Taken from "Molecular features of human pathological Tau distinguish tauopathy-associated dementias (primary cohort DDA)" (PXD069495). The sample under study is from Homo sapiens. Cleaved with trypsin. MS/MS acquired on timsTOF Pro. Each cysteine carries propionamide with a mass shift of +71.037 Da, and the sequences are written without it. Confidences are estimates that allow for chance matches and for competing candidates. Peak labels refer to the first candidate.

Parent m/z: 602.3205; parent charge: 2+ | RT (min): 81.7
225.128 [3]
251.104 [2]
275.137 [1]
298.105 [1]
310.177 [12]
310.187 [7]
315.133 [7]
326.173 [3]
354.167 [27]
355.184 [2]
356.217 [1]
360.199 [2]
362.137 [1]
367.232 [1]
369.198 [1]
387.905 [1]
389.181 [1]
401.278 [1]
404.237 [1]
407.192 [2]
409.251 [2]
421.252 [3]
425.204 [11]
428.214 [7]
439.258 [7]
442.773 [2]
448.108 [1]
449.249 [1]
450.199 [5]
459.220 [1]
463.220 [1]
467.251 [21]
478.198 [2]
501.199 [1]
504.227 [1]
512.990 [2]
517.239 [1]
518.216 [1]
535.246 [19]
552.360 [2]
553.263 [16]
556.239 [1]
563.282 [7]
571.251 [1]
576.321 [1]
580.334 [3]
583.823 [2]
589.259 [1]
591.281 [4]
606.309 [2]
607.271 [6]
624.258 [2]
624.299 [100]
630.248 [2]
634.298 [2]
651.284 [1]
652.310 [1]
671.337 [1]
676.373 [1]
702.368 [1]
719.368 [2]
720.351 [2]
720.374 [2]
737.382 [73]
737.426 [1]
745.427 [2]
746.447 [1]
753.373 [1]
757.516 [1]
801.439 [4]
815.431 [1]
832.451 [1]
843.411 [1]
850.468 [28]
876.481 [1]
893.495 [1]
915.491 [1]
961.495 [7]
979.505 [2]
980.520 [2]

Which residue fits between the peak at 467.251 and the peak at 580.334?
The interval measures 113.083 and matches leucine or isoleucine (L/I), residue mass 113.084.

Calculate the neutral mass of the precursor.
1202.626 Da, i.e. (m/z − 1.00728) × 2.

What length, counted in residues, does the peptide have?
10 amino acid residues.

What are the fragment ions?
y2+ = 310.177; y3+ = 425.204; y4+ = 553.263; y5+ = 624.299; y6+ = 737.382; y6++ = 369.198; y7+ = 850.468; y8+ = 979.505; b3+ = 354.167; b4+ = 467.251; b5+ = 580.334; y3-H2O+ = 407.192; y4-H2O+ = 535.246; y5-NH3+ = 607.271; y6-H2O+ = 719.368; y6-NH3+ = 720.351; y7-H2O+ = 832.451; y8-H2O+ = 961.495; a3+ = 326.173; a4+ = 439.258; LEL internal = 356.217; LAQD internal = 428.214

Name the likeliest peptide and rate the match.
[-17.0265]-QLELLAQDYK (99%)

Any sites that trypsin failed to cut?
The peptide contains none.